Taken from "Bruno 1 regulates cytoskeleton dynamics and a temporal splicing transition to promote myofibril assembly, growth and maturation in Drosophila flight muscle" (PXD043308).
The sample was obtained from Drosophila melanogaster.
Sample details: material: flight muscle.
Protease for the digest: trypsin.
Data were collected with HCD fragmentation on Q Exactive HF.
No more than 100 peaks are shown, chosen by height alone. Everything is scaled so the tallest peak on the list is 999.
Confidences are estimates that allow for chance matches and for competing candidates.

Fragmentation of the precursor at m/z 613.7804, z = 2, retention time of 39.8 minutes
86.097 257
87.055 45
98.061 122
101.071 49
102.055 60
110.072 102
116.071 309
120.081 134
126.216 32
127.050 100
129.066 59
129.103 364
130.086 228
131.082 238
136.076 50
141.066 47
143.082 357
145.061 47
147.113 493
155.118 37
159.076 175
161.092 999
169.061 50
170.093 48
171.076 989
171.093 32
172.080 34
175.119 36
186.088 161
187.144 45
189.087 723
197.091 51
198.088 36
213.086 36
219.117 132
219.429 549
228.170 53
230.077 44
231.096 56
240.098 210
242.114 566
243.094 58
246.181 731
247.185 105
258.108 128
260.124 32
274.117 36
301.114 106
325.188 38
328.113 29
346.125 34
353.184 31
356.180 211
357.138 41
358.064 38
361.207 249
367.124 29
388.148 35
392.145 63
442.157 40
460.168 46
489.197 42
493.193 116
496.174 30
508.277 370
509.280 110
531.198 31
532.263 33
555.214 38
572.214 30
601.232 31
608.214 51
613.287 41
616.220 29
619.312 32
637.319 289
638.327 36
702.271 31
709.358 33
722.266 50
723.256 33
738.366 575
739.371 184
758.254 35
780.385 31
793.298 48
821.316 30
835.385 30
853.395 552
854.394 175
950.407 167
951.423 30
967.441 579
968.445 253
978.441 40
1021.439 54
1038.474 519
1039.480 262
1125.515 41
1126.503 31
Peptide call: TSANDTEFDVK
Certainty: 99%
Not ruled out: none
Elemental formula: C51H79N13O22
Theoretical neutral mass: 1225.5463 Da
Error: -0.0 ppm
Matched intensity: 74%
Bonds covered: 10 of 10
Source protein: Bent, isoform F (bt, D1YSG0)
Protein positions: 3052-3062
Observed mass: 1225.546 Da
Ion assignments: {"87.055": "imm. N", "102.055": "imm. E", "120.081": "imm. F", "129.103": "y1-18", "130.086": "y1-17", "131.082": "int. SA-28", "141.066": "int. SA-18", "147.113": "y1", "159.076": "int. SA", "161.092": "a2", "171.076": "b2-18", "172.080": "b2-18 isotope", "186.088": "int. AN", "189.087": "b2", "213.086": "int. TE-18", "228.170": "y2-18", "230.077": "int. ND", "231.096": "int. TE", "242.114": "b3-18", "246.181": "y2", "247.185": "y2 isotope", "260.124": "b3", "301.114": "int. AND", "328.113": "int. DTE-18", "346.125": "int. DTE", "357.138": "b4-17", "361.207": "y3", "388.148": "int. SAND", "392.145": "int. EFD", "460.168": "int. NDTE", "489.197": "b5", "493.193": "int. DTEF", "508.277": "y4", "509.280": "y4 isotope", "619.312": "y5-18", "637.319": "y5", "638.327": "y5 isotope", "738.366": "y6", "739.371": "y6 isotope", "835.385": "y7-18", "853.395": "y7", "854.394": "y7 isotope", "950.407": "y8-17", "967.441": "y8", "968.445": "y8 isotope", "1021.439": "y9-17", "1038.474": "y9", "1039.480": "y9 isotope", "1125.515": "y10"}